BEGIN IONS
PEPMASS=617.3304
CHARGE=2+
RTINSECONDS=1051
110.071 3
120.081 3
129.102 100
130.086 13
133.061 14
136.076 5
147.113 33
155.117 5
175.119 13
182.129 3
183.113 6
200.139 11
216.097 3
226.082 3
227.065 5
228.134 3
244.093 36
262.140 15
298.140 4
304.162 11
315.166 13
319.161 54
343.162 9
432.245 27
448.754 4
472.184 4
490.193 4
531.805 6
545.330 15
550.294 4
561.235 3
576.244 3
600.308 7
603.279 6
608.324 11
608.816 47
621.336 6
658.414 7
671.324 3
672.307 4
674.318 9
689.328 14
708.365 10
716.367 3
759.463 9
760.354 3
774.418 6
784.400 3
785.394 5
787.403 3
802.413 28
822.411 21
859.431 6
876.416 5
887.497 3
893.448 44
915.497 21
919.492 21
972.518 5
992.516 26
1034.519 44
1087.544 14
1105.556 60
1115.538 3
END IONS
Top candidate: KADC(+57.02)TLLIGDK - 99%
Modified residues: carbamidomethylation on C4
Calculated monoisotopic mass: 1232.6435 Da
Share of listed intensity explained: 67%
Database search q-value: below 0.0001
Peak annotations:
147.113,y1
262.140,y2
319.161,y3
432.245,y4
545.330,y5
658.414,y6
759.463,y7
919.492,y8
1034.519,y9
1105.556,y10
200.139,b2
315.166,b3
576.244,b5
689.328,b6
802.413,b7
915.497,b8
972.518,b9
1087.544,b10
129.102,y1-H2O
130.086,y1-NH3
182.129,b2-H2O
183.113,b2-NH3
298.140,b3-NH3
671.324,b6-H2O
672.307,b6-NH3
784.400,b7-H2O
774.418,a7
887.497,a8
608.324,prec-H2O^2+
608.816,prec-NH3^2+
490.193,DC(+57.02)TL internal
Probable co-eluting peptide: DQVANSAFVER, 2+, precursor 618.30. Ions: y1 175.119, b2 244.093, y2 304.162, b3 343.162, y5 621.336, y6 708.365, y7 822.411, y8 893.448, y9 992.516

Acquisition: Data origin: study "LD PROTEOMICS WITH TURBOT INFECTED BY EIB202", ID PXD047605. The sample under study is from Scophthalmus maximus. Experimental condition: material: liver lipid droplets; time: 48 hours post-injection; treatment: PBS injection (control). The protease here was trypsin. The measurements used Q Exactive HF as the mass spectrometer and HCD for fragmentation.